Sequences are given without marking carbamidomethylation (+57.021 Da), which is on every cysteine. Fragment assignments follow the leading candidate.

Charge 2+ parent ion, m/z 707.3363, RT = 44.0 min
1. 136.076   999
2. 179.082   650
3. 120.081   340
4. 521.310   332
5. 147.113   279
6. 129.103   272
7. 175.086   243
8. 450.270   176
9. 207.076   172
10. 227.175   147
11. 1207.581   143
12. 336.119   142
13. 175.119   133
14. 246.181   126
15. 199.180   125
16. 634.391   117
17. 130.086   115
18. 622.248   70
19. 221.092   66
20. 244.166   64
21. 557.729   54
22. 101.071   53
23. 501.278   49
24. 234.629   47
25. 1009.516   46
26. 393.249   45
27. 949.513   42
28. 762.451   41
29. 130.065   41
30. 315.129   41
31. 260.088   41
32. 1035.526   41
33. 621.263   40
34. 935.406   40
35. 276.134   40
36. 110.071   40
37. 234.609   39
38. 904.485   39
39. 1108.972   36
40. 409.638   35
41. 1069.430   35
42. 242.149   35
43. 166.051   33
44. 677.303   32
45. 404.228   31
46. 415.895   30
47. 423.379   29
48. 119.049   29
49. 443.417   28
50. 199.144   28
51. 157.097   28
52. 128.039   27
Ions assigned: y1 at 147.113, y2 at 246.181, y3 at 393.249, y4 at 450.270, y5 at 521.310, y6 at 634.391, y7 at 762.451, y12 at 1207.581, b1 at 207.076, y1-18 at 129.103, y1-17 at 130.086, a1 at 179.082, internal-QI at 242.149, internal-GDS at 260.088, internal-AGF at 276.134, internal-GEQ at 315.129, imm(Q) at 101.071, imm(F) at 120.081, imm(Y) at 136.076
Assignment: (+43.01)-YGDSGEQIAGFVK (confidence 99%)
Molecular formula: C62H92N16O22
Theoretical neutral mass: 1412.6572 Da
Error: +0.6 ppm
Explained intensity: 68%
Bond coverage: 8 of 12
Taxon: Homo sapiens
Measured neutral mass: 1412.658 Da
Order not fixed by the main ion series: G2-E6

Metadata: Organism of origin: Homo sapiens. Sample details: material: lung tissue; clinical group: adjacent non-tumor lung; method: label-free LC-MS/MS, Q Exactive, basic reversed-phase fractionation; fraction: bRPLC fraction 10. Protein cleavage by trypsin. Fragmentation | HCD.